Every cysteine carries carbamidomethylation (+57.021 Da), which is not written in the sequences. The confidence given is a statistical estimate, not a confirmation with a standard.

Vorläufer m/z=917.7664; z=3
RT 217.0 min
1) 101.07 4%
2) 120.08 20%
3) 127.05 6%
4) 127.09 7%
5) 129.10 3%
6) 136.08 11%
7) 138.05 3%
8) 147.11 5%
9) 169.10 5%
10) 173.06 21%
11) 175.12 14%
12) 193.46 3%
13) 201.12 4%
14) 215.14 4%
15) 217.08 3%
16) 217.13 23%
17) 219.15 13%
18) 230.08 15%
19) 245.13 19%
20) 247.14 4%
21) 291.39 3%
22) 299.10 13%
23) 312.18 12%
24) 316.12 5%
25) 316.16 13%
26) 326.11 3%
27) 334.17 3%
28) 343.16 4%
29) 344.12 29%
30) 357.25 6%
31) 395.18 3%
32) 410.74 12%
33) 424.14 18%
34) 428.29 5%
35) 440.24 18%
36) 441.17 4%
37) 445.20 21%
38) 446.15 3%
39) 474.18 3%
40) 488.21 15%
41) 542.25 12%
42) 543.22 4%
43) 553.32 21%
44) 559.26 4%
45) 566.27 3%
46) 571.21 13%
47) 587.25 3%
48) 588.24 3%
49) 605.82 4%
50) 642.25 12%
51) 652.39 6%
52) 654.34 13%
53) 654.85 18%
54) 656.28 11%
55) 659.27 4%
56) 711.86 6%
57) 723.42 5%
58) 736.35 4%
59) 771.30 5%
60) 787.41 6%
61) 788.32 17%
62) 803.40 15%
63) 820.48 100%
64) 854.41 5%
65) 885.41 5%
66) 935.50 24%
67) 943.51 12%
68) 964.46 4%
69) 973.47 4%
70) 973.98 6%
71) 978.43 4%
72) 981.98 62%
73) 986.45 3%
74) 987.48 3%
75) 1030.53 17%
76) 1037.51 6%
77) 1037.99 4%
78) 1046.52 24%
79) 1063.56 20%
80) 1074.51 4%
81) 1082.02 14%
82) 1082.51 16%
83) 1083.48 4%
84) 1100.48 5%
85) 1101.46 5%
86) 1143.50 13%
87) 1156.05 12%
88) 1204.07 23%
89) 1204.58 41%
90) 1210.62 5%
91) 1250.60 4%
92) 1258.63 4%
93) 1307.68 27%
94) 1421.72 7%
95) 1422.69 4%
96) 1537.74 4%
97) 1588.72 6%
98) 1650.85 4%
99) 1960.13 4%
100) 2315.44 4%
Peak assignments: [(175.12, "y(1)+"), (312.18, "y(2)+"), (440.24, "y(3)+"), (553.32, "y(4)+"), (652.39, "y(5)+"), (723.42, "y(6)+"), (820.48, "y(7)+"), (410.74, "y(7)++"), (935.50, "y(8)+"), (1063.56, "y(9)+"), (1210.62, "y(10)+"), (605.82, "y(10)++"), (1307.68, "y(11)+"), (654.34, "y(11)++"), (1421.72, "y(12)+"), (981.98, "y(17)++"), (1046.52, "y(18)++"), (1082.02, "y(19)++"), (1204.07, "y(21)++"), (173.06, "b(2)+"), (230.08, "b(3)+"), (344.12, "b(4)+"), (441.17, "b(5)+"), (588.24, "b(6)+"), (659.27, "b(7)+"), (788.32, "b(8)+"), (973.47, "y(17)-NH3++"), (1037.99, "y(18)-NH3++"), (326.11, "b(4)-H2O+"), (424.14, "b(5)-NH3+"), (571.21, "b(6)-NH3+"), (642.25, "b(7)-NH3+"), (771.30, "b(8)-NH3+"), (316.12, "a(4)+"), (169.10, "PA internal"), (217.08, "SE internal"), (217.13, "PF-CO internal"), (245.13, "PF internal"), (316.16, "PFA internal"), (343.16, "LDN internal"), (445.20, "PFAE internal"), (488.21, "PFQD internal"), (542.25, "PSELD internal"), (656.28, "PSELDN internal"), (101.07, "immonium Q"), (120.08, "immonium F"), (654.85, "y(11)++ isotope"), (973.98, "y(17)-NH3++ isotope"), (1204.58, "y(21)++ isotope")]
Proposed peptide: DGGNPFAEPSELDNPFQDPAVIQHR as its M+1 isotope
Reliability: high, 90%
Mods: none
Backbone bonds with an ion: 19 of 24
Taxon: Homo sapiens
Neutral mass: 2750.277 Da (M+1 peak)

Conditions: organism=Homo sapiens. Experimental condition: fraction: 03. Proteolysis was carried out with trypsin. Fragmentation type: HCD.